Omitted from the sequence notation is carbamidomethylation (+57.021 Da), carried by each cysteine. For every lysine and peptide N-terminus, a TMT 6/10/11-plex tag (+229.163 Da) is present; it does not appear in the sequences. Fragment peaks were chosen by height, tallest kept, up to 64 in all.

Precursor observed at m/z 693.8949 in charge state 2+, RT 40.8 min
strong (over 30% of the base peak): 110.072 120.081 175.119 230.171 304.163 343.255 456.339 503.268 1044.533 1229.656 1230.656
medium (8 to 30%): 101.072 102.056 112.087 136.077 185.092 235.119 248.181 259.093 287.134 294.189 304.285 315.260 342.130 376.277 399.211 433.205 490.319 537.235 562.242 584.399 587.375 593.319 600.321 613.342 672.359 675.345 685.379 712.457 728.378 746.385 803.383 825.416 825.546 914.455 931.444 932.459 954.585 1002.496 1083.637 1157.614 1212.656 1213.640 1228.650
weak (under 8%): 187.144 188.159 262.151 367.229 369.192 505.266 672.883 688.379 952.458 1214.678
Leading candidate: LIQQLEEER, probability 99%
Calculated mass: 1385.7717 Da; Error: +2.5 ppm; Backbone bonds with an ion: 8 of 8; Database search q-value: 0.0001; Order not shown by the fragments: none
Peak labels:
175.119 y(1)
304.163 y(2)
433.205 y(3)
562.242 y(4)
803.383 y(6)
931.444 y(7)
1044.533 y(8)
343.255 b(1)
456.339 b(2)
584.399 b(3)
712.457 b(4)
825.546 b(5)
954.585 b(6)
1083.637 b(7)
1212.656 b(8)
287.134 y(2)-NH3
315.260 a(1)
685.379 precursor-NH3^2
101.072 immonium Q
102.056 immonium E
112.087 immonium R-NH3
230.171 cleaved tag

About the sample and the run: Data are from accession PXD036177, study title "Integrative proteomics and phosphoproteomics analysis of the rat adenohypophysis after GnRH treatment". The sample material stems from Rattus norvegicus. Protein digestion was performed with trypsin. Fragment spectra were generated by HCD and measured on Q Exactive HF.